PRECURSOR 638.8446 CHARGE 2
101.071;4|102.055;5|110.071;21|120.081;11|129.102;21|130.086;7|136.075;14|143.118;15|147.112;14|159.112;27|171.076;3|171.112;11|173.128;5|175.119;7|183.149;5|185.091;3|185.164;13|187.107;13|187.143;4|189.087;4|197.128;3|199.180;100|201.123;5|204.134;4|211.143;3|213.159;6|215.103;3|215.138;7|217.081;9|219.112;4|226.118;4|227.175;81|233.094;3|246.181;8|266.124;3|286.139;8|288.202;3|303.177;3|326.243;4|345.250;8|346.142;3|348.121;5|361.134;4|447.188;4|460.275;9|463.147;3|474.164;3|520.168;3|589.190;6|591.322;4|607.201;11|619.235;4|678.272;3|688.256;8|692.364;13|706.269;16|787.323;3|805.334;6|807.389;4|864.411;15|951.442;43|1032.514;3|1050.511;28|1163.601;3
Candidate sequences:
#1 LLVSGDTMDVVK - 99%
Modifications: none
Formula: C55H97N13O19S
Matched intensity: 67%
Bonds covered: 10 of 11
What each peak is: a2 = 199.180, b2 = 227.175, y9 = 951.442, y10 = 1050.511, internal VS-CO = 159.112, y1-H2O = 129.102, y8 = 864.411, y1 = 147.112, internal LV-CO = 185.164, internal VS = 187.107, y6 = 692.364, y4 = 460.275, internal DT = 217.081, y3 = 345.250, y2 = 246.181, y1-NH3 = 130.086, internal LV = 213.159, internal DTM = 348.121, b3 = 326.243, internal DT-CO = 189.087, y7 = 807.389, internal SGDT = 361.134, internal TMDV = 447.188, internal DTMD = 463.147, internal DV = 215.103, y11 = 1163.601, internal MDV = 346.142, internal TM = 233.094

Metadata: organism=Drosophila melanogaster. The digest was prepared with trypsin. The instrument in this experiment was Q Exactive; ions were fragmented by HCD.